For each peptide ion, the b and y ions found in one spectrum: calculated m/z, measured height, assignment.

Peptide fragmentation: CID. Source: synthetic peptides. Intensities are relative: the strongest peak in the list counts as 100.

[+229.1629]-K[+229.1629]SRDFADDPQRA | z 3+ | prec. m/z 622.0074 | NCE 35
415.784 1 b3²⁺
471.267 42 y4
473.298 8 b4²⁺
582.351 1 b6²⁺
586.294 6 y5
587.428 4 b1
639.864 21 b7²⁺
697.377 100 b8²⁺

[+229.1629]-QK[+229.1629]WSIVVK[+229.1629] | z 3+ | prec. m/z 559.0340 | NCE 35
344.252 11 y4²⁺
358.229 30 b1
376.276 31 y1
451.287 24 b3²⁺
475.344 44 y2
480.808 12 y6²⁺
494.803 100 b4²⁺
551.345 32 b5²⁺
574.413 40 y3
600.879 75 b6²⁺
650.413 29 b7²⁺
659.437 38 y7²⁺
687.497 20 y4
715.487 4 b2
774.529 25 y5
901.566 1 b3
960.608 10 y6
988.598 2 b4
1101.682 2 b5
1200.750 3 b6
1299.819 2 b7

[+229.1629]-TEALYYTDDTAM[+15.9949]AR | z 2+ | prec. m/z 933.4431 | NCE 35
331.218 8 b1
460.260 24 b2
464.229 2 y4
530.224 4 y9²⁺
531.298 28 b3
565.276 49 y5
644.382 40 b4
680.303 37 y6
703.816 2 y12²⁺
795.330 5 y7
807.445 49 b5
896.378 11 y8
970.508 22 b6
1059.441 25 y9
1071.556 7 b7
1186.583 52 b8
1222.505 30 y10
1301.610 100 b9
1335.589 11 y11
1402.658 6 b10
1406.626 17 y12
1473.695 6 b11
1535.668 5 y13
1620.730 3 b12
1691.767 6 b13

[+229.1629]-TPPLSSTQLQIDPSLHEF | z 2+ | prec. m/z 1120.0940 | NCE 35
331.218 4 b1
432.188 13 y3
543.267 1 y9²⁺
545.272 4 y4
599.809 1 y10²⁺
632.304 2 y5
638.407 3 b4
714.362 2 y12²⁺
725.440 6 b5
729.357 68 y6
757.878 3 y13²⁺
801.394 2 y14²⁺
812.472 6 b6
844.384 12 y7
857.936 7 y15²⁺
906.462 6 y16²⁺
913.519 10 b7
954.989 37 y17²⁺
957.468 8 y8
973.033 24 b16²⁺
1037.555 82 b17²⁺
1041.578 19 b8
1085.526 4 y9
1154.662 12 b9
1198.610 5 y10
1282.720 16 b10
1326.669 2 y11
1395.804 24 b11
1427.717 2 y12
1510.831 100 b12
1514.749 1 y13
1601.781 3 y14
1607.884 2 b13
1694.916 4 b14
1714.865 1 y15
1808.000 10 b15
1811.917 2 y16
1908.970 10 y17

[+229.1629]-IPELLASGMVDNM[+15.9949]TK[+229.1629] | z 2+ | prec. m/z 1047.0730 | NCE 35
343.254 57 b1
376.276 21 y1
440.307 2 b2
477.323 12 y2
542.272 2 y7²⁺
569.350 31 b3
570.783 10 y8²⁺
624.359 5 y3
649.818 5 y10²⁺
682.434 31 b4
706.360 2 y11²⁺
738.402 67 y4
795.518 52 b5
827.423 5 y13²⁺
853.429 29 y5
866.555 60 b6
875.949 50 y14²⁺
952.497 26 y6
953.587 36 b7
1010.608 45 b8
1083.538 10 y7
1140.559 38 y8
1141.649 33 b9
1227.591 45 y9
1240.717 24 b10
1298.628 48 y10
1355.744 90 b11
1411.712 21 y11
1469.787 7 b12
1524.796 10 y12
1616.823 5 b13
1653.839 5 y13
1717.870 7 b14
1750.892 100 y14

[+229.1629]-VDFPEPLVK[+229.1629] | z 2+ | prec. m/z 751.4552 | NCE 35
329.239 12 b1
376.276 24 y1
444.266 100 b2
475.344 9 y2
588.428 2 y3
591.334 36 b3
685.481 59 y4
688.387 4 b4
814.524 5 y5
817.429 32 b5
911.576 66 y6
914.482 1 b6
1027.566 8 b7
1058.645 68 y7
1126.635 14 b8
1173.672 18 y8

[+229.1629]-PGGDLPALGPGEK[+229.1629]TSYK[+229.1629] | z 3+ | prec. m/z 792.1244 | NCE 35
376.276 13 y1
384.244 4 b2
441.266 4 b3
539.339 12 y2
542.842 33 y5²⁺
556.293 73 b4
607.363 5 y6²⁺
626.371 11 y3
635.874 3 y7²⁺
669.377 23 b5
684.400 28 y8²⁺
712.911 40 y9²⁺
727.419 11 y4
766.430 3 b6
769.453 13 y10²⁺
824.477 12 b13²⁺
837.467 15 b7
853.498 40 y12²⁺
875.001 4 b14²⁺
910.040 100 y13²⁺
918.517 8 b15²⁺
950.551 17 b8
967.554 5 y14²⁺
996.064 5 y15²⁺
1000.049 12 b16²⁺
1007.572 12 b9
1024.575 7 y16²⁺
1084.677 5 y5
1213.719 3 y6
1270.741 3 y7
1290.689 5 b12
1367.793 4 y8
1424.815 15 y9
1608.936 1 y11
1705.989 3 y12

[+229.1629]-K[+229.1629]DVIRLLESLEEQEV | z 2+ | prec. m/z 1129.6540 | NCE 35
587.428 10 b1
633.273 2 y5
648.942 6 b7²⁺
672.854 9 y11²⁺
702.455 38 b2
713.463 26 b8²⁺
729.396 2 y12²⁺
746.357 1 y6
756.979 9 b9²⁺
778.930 1 y13²⁺
801.523 6 b3
813.521 13 b10²⁺
833.389 8 y7
836.444 5 y14²⁺
878.043 60 b11²⁺
914.608 11 b4
942.564 64 b12²⁺
962.431 7 y8
1006.593 54 b13²⁺
1070.709 100 b5
1071.115 63 b14²⁺
1075.515 28 y9
1183.793 3 b6
1188.599 3 y10
1296.877 14 b7
1344.701 7 y11
1425.919 19 b8
1457.785 5 y12
1512.951 4 b9
1556.853 27 y13
1626.035 4 b10
1671.880 5 y14
1755.078 2 b11
1884.121 4 b12

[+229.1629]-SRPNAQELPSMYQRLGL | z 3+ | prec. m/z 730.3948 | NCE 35
229.658 17 y4²⁺
302.207 3 y3
342.703 3 b4²⁺
378.222 1 b5²⁺
440.739 3 y7²⁺
442.251 20 b6²⁺
458.309 8 y4
473.303 7 b2
484.255 6 y8²⁺
506.772 100 b7²⁺
532.781 17 y9²⁺
563.314 49 b8²⁺
570.356 3 b3
586.367 32 y5
589.324 7 y10²⁺
611.841 11 b9²⁺
653.845 27 y11²⁺
655.357 31 b10²⁺
684.399 10 b4
720.877 54 b11²⁺
749.430 14 y6
753.393 6 y13²⁺
755.436 3 b5
802.409 18 b12²⁺
810.414 6 y14²⁺
858.941 10 y15²⁺
866.438 17 b13²⁺
880.471 14 y7
883.495 7 b6
936.991 6 y16²⁺
944.488 7 b14²⁺
967.503 21 y8
1001.031 4 b15²⁺
1012.537 20 b7
1029.541 8 b16²⁺
1064.556 70 y9
1125.621 14 b8
1177.640 13 y10
1306.682 7 y11

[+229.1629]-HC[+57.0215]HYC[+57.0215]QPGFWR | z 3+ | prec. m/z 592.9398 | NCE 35
175.119 1 y1
181.103 1 y2²⁺
264.134 1 b2²⁺
331.674 3 y5²⁺
332.663 14 b3²⁺
361.198 3 y2
367.229 6 b1
414.195 10 b4²⁺
475.719 2 y7²⁺
494.210 16 b5²⁺
508.267 3 y3
527.260 9 b2
557.250 11 y8²⁺
558.239 37 b6²⁺
565.288 100 y4
606.766 1 b7²⁺
625.780 3 y9²⁺
635.276 5 b8²⁺
662.341 53 y5
664.319 26 b3
705.795 3 y10²⁺
708.811 4 b9²⁺
790.399 12 y6
801.850 5 b10²⁺
827.382 5 b4
950.430 17 y7
987.413 1 b5
1113.493 6 y8
1115.471 3 b6

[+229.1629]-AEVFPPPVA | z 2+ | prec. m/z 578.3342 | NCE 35
286.176 1 y3
383.229 9 y4
480.282 81 y5
529.318 4 b3
627.350 3 y6
676.387 100 b4
773.440 10 b5
870.492 1 b6

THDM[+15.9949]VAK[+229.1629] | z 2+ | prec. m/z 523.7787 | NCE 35
239.114 50 b2
336.145 8 b6²⁺
354.141 19 b3
376.276 31 y1
447.313 78 y2
473.255 39 y6²⁺
501.176 22 b4
546.381 28 y3
600.245 36 b5
671.282 17 b6
693.417 28 y4
808.444 100 y5